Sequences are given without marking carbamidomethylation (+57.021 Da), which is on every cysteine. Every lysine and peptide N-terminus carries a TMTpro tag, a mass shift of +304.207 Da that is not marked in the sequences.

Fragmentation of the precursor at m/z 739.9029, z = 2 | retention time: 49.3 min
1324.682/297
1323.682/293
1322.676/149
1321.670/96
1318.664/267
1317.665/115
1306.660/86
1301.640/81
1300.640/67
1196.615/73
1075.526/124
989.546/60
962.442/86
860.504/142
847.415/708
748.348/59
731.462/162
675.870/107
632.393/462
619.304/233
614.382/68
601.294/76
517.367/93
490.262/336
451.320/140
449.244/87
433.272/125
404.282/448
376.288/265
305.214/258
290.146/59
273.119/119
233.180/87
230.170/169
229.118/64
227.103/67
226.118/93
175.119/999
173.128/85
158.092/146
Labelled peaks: y1 (175.119), y7 (847.415), b3 (632.393), b1 (404.282), y4 (490.262), a1 (376.288), whole tag (305.214), y5 (619.304), b4 (731.462), y1-NH3 (158.092), b5 (860.504), y9 (1075.526), y2-NH3 (273.119), b2 (517.367), y8 (962.442), y5-H2O (601.294), b3-H2O (614.382), LD internal (229.118), b6 (989.546), y2 (290.146), y6 (748.348)
Best match: VLDVEETVDR (99%)
Protein: Coiled-coil domain containing 85A (Ccdc85a, A0ABK0LS67)
Residues the ladder does not order: T7-V8

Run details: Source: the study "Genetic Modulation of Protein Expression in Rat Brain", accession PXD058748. The biological source of the sample is Rattus norvegicus. Experimental condition: material: whole brain. Digested with trypsin. Fragmentation was carried out by HCD, with Orbitrap Fusion as the instrument.